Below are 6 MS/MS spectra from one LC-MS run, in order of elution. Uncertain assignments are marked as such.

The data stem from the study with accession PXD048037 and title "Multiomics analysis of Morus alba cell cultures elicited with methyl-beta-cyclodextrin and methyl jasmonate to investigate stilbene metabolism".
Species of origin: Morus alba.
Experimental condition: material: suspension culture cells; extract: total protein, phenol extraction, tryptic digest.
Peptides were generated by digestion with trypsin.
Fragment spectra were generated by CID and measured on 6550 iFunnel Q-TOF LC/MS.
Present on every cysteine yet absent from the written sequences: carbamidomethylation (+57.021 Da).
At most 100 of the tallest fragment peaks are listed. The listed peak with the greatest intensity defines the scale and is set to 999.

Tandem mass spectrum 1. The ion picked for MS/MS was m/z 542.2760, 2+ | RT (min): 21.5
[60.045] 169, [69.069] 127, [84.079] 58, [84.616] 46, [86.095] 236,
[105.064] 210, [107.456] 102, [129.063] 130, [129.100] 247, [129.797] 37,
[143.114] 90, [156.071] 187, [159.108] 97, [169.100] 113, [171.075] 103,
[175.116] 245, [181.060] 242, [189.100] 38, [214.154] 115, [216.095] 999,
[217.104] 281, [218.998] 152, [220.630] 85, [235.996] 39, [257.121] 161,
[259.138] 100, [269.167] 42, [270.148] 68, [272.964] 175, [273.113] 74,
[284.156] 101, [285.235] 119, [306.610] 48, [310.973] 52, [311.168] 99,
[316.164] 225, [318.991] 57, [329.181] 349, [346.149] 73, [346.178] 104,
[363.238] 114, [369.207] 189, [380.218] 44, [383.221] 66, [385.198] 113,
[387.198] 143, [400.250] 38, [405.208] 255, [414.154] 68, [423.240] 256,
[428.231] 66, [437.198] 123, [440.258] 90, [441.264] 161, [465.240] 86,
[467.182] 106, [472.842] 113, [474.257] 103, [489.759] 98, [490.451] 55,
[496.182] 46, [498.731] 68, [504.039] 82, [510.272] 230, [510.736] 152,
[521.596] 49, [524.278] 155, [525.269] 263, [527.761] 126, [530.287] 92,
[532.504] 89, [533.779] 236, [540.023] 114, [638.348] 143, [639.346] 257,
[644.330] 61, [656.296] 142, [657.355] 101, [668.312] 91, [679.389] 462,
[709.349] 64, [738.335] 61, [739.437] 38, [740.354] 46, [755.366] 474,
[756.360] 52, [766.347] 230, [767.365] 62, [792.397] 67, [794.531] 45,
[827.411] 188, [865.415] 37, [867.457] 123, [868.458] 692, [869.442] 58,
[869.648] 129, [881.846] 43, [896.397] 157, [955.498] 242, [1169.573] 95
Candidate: SQLVNGEVTH, probability 90%
Formula: C45H74N14O17; Mass error: +1.7 ppm; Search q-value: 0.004
Fragment ions:
60.045  a1
86.095  Imm-L/I
216.095  b2
257.121  y2
311.168  b3-18
329.181  b3
489.759  y9-18(2+)
524.278  b5-18
525.269  b5-17
656.296  y6
738.335  y7-17
755.366  y7
827.411  b8
868.458  y8

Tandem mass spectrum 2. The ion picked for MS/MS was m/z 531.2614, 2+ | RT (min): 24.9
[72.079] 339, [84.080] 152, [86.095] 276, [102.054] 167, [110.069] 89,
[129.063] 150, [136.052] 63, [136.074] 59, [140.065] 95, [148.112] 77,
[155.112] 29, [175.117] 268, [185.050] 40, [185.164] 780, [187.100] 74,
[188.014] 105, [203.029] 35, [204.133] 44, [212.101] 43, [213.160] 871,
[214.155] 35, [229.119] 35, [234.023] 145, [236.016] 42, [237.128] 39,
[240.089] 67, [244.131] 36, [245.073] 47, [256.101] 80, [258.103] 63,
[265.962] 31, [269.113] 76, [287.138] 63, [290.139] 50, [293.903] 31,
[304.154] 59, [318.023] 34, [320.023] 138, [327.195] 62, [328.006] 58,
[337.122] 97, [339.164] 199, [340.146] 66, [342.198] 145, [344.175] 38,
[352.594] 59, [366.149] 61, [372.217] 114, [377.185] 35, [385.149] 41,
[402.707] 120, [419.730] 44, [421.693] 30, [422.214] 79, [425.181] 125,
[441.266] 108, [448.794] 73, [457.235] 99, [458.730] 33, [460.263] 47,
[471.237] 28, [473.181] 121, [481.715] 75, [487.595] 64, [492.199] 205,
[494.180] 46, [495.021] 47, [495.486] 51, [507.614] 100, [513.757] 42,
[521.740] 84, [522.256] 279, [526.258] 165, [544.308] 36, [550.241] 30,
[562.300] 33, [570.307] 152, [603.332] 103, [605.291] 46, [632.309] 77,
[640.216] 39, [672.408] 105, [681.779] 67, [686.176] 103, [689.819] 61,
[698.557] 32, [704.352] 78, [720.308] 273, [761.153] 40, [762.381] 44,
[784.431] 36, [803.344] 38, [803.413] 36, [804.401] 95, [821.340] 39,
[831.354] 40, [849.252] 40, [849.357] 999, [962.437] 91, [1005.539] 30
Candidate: VIEDLDSDR, probability 99%
Formula: C43H72N12O19; Mass error: +4.3 ppm; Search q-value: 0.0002
Fragment ions:
72.079  Imm-V
86.095  Imm-L/I
102.054  Imm-E
175.117  y1
185.164  a2
213.160  b2
229.119  DL internal
342.198  b3
377.185  y3
425.181  y7(2+)
457.235  b4
492.199  y4
522.256  precursor-18(2+)
570.307  b5
605.291  y5
720.308  y6
831.354  y7-18
849.357  y7
962.437  y8

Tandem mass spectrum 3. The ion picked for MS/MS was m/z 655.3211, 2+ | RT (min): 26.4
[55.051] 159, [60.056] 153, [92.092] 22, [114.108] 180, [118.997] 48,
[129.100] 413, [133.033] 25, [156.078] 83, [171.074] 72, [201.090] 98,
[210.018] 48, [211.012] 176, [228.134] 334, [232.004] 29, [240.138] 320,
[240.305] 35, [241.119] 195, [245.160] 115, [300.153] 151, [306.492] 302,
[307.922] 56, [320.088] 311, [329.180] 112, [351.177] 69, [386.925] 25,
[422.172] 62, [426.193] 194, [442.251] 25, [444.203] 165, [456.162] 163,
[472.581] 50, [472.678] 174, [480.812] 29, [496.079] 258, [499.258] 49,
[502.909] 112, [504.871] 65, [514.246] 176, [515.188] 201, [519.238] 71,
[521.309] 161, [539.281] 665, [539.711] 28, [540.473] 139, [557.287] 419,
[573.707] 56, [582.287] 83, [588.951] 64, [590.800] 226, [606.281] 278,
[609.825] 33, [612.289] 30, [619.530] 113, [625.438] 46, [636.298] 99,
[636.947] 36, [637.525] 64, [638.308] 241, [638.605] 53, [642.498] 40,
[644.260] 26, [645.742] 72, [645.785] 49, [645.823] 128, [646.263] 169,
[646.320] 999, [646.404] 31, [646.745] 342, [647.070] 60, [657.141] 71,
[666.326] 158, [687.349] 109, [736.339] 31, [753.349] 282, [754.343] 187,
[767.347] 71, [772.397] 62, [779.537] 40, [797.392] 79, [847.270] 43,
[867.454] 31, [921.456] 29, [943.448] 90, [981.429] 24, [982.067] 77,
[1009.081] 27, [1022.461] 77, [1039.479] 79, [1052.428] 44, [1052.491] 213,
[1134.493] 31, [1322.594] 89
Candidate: EKADLFSESQR, probability 95%
Formula: C55H88N16O21; Mass error: -2.6 ppm; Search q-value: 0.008
Fragment ions:
240.138  b2-18
241.119  b2-17
300.153  ADL internal
329.180  b3
426.193  b4-18
444.203  b4
539.281  b5-18
557.287  b5
582.287  y10-17(2+)
590.800  y10(2+)
606.281  y5
646.320  precursor-18(2+)
753.349  y6
1052.491  y9

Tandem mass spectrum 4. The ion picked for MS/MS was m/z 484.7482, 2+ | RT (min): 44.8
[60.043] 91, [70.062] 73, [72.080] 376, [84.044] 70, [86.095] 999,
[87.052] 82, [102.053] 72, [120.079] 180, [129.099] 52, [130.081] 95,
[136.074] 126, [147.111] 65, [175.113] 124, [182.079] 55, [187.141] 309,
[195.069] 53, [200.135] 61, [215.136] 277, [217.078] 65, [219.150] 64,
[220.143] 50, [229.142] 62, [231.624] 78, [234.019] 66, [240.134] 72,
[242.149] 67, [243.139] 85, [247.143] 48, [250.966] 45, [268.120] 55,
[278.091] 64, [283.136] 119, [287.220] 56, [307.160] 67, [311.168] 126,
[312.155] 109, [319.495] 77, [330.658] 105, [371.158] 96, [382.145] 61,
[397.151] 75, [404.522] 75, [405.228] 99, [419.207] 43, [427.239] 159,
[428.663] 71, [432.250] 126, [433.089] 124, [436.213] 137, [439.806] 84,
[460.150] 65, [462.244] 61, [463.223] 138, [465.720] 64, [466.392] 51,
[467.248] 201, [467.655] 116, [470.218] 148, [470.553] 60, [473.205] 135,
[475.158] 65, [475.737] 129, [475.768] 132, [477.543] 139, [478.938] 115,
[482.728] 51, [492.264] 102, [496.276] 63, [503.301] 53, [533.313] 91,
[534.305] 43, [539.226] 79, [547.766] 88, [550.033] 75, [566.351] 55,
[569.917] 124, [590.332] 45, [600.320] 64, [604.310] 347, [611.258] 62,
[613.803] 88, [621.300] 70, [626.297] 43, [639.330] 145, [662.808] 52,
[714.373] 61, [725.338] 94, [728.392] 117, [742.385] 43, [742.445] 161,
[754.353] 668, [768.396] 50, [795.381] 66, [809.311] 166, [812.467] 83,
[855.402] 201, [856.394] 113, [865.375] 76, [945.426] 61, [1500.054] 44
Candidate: LTDFSMVR, probability 99%
Formula: C42H69N11O13S; Mass error: +2.2 ppm; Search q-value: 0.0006
Fragment ions:
60.043  Imm-S
72.080  Imm-V
86.095  Imm-L/I
120.079  Imm-F
187.141  a2
215.136  b2
311.168  y5-18(2+)
312.155  b3-18
405.228  y3
419.207  y7-18(2+)
475.737  precursor-18(2+)
492.264  y4
639.330  y5
754.353  y6
855.402  y7

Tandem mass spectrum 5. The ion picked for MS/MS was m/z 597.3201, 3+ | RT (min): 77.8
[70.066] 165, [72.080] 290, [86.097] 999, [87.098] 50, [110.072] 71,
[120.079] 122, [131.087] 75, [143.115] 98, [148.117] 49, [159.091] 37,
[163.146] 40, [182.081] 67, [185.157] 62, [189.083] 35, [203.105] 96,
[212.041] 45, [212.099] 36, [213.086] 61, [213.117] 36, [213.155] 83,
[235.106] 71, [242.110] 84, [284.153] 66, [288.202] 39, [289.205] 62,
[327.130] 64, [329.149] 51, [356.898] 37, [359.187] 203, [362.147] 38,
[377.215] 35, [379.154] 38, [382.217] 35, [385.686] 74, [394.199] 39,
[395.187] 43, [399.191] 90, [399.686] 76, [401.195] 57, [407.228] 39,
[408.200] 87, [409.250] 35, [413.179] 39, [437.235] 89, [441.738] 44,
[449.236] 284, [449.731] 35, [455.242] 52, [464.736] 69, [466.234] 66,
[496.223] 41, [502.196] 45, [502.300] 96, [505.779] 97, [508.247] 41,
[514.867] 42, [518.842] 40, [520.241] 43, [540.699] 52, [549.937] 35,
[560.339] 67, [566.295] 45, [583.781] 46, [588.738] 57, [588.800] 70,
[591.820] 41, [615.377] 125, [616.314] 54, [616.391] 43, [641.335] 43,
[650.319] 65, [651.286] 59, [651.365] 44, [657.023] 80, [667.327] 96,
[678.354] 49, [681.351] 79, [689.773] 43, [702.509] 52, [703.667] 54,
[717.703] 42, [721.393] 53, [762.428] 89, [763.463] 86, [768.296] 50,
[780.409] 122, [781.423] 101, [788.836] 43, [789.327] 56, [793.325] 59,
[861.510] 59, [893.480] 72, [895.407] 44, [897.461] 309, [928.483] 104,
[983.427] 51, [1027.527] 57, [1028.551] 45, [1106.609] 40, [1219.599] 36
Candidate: ETPPELILPDNVLPDK, probability 65%
Fragment ions:
70.066  Imm-P
72.080  Imm-V
86.097  Imm-L/I
203.105  a2
213.086  b2-18
327.130  PDN internal
359.187  y3
437.235  PPEL internal
449.236  y8(2+)
455.242  y4-17
505.779  y9(2+)
667.327  b6
780.409  b7
893.480  b8
897.461  y8
1106.609  y10-17
1219.599  b11

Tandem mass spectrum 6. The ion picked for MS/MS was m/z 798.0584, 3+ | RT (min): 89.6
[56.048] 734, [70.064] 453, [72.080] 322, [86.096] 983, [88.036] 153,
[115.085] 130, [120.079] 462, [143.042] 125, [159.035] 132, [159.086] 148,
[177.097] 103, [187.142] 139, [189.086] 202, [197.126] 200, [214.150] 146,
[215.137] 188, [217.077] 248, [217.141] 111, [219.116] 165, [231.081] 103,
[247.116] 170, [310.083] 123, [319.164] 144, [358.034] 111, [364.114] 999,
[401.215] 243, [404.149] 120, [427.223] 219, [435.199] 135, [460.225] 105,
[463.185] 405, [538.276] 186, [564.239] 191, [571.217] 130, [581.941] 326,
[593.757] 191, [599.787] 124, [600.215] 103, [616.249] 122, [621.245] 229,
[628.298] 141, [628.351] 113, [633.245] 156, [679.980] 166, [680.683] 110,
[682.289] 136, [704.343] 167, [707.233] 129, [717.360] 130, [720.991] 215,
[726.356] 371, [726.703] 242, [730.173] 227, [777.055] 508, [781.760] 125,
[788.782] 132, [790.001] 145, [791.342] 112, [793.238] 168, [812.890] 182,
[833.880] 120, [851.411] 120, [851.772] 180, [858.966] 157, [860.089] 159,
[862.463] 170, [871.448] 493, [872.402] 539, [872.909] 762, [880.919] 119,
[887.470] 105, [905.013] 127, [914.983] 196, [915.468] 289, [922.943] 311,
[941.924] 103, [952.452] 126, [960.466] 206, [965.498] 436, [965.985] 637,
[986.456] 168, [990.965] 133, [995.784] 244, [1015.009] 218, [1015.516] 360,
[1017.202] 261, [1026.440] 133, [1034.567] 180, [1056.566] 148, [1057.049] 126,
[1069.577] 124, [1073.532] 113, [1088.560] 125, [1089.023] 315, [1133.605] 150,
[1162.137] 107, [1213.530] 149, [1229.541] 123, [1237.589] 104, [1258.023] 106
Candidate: SEM(+15.99)VTSPSLEEIIHYDLWAR, probability 90%
Formula: C106H162N26O35S; Mass error: +4.9 ppm; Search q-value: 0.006
Fragment ions:
70.064  Imm-P
72.080  Imm-V
86.096  Imm-L/I
189.086  a2
364.114  b3
463.185  b4
564.239  b5
633.245  b6-18
871.448  y14(2+)
960.466  y7
965.498  y16(2+)
1015.009  y17(2+)
1015.516  y17(2+)+i
1073.532  y8
1088.560  y18(2+)